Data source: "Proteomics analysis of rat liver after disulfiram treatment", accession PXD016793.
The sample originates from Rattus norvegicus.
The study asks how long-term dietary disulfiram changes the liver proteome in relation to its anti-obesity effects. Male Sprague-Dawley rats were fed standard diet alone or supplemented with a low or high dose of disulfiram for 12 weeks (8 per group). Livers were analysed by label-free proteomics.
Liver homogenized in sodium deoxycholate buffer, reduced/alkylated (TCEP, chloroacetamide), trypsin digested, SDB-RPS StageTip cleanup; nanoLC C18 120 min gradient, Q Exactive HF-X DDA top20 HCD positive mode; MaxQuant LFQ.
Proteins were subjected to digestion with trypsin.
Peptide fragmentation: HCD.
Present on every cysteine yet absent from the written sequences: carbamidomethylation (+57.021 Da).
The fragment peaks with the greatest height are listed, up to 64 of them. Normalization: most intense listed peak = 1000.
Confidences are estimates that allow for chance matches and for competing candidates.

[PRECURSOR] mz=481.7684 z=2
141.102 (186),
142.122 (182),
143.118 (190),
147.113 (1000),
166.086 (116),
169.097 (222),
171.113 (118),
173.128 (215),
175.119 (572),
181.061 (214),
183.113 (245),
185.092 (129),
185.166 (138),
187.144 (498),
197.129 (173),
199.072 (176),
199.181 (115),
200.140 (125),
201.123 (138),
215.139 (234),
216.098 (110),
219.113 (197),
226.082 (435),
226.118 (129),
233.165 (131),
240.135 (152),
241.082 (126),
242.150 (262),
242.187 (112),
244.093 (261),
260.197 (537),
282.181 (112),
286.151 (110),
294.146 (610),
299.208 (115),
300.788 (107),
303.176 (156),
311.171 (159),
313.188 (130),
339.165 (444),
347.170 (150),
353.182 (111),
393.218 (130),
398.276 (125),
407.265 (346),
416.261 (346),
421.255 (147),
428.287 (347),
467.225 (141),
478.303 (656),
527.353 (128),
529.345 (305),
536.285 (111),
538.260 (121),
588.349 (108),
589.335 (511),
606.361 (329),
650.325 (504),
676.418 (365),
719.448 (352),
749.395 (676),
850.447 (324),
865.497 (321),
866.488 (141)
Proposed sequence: ENLQAFLK, probability 0.99
Molecular formula: C44H71N11O13
Precursor error: -1.1 ppm
Cleavages seen: 6 of 7
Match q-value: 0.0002
Source protein: Carboxylic ester hydrolase (Ces2g, A6IYL4)
Protein positions: 367-374
Observed mass: 961.522 Da
Order not fixed by the main ion series: E1-N2
Annotated peaks: 147.113 = y1, 216.098 = a2, 226.082 = b2-H2O, 242.187 = y2-H2O, 244.093 = b2, 260.197 = y2, 313.188 = int(LQA), 339.165 = b3-H2O, 347.170 = int(QAF), 407.265 = y3, 467.225 = b4-H2O, 478.303 = y4, 538.260 = b5-H2O, 589.335 = y5-NH3, 606.361 = y5, 719.448 = y6
Likely interfering peptide: LTVNDFVR (2+, m/z 482.27): 175.119 = y1, 215.139 = b2, 421.255 = y3, 536.285 = y4, 650.325 = y5, 749.395 = y6, 850.447 = y7